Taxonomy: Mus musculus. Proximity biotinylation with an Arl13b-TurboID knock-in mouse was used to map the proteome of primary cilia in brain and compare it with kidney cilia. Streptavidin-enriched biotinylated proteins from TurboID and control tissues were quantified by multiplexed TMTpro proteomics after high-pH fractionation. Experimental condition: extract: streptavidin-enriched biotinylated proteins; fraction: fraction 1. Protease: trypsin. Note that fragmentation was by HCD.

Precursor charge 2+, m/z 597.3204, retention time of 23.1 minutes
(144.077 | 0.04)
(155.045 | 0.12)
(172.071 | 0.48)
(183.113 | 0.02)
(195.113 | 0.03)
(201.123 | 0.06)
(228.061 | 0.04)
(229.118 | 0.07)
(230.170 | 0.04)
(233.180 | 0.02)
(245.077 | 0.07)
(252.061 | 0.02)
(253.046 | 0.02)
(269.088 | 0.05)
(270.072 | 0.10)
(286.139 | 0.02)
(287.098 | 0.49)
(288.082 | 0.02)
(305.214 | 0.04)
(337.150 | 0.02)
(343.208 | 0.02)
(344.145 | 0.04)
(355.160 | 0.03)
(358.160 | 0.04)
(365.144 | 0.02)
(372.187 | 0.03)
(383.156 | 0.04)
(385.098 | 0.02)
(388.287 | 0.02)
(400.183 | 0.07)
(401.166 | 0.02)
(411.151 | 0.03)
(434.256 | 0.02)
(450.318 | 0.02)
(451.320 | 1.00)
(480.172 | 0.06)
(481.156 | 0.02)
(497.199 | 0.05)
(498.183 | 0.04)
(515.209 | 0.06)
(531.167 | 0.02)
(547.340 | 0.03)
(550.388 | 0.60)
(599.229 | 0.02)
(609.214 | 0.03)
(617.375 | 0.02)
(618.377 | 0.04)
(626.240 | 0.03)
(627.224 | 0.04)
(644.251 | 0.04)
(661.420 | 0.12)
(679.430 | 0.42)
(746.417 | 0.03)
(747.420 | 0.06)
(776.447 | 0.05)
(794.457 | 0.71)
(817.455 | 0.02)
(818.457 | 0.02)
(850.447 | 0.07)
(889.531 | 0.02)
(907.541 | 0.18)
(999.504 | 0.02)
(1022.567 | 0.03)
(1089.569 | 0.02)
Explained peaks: 451.32 y1, 550.39 y2, 679.43 y3, 794.46 y4, 907.54 y5, 1022.57 y6, 172.07 b2, 287.10 b3, 400.18 b4, 515.21 b5, 644.25 b6, 661.42 y3-H2O, 776.45 y4-H2O, 889.53 y5-H2O, 155.05 b2-NH3, 269.09 b3-H2O, 270.07 b3-NH3, 383.16 b4-NH3, 497.20 b5-H2O, 498.18 b5-NH3, 626.24 b6-H2O, 627.22 b6-NH3, 144.08 a2, 372.19 a4, 201.12 int(DL-CO), 229.12 int(DL), 245.08 int(DE), 286.14 int(GDL), 344.15 int(DLD), 358.16 int(LDE), 401.17 int(GDLD), 305.21 tag ion
Peptide call: NGDLDEVK[TMTpro] [secure]
Mods: a TMTpro tag on K8
Chemical formula: C44[13C]7H85N11[15N]2O19
Calculated monoisotopic mass: 1192.6260 Da
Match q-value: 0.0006
Protein: Myotrophin (Mtpn, P62774)
Location: 12-19
Organism: Mus musculus
Measured neutral mass: 1192.626 Da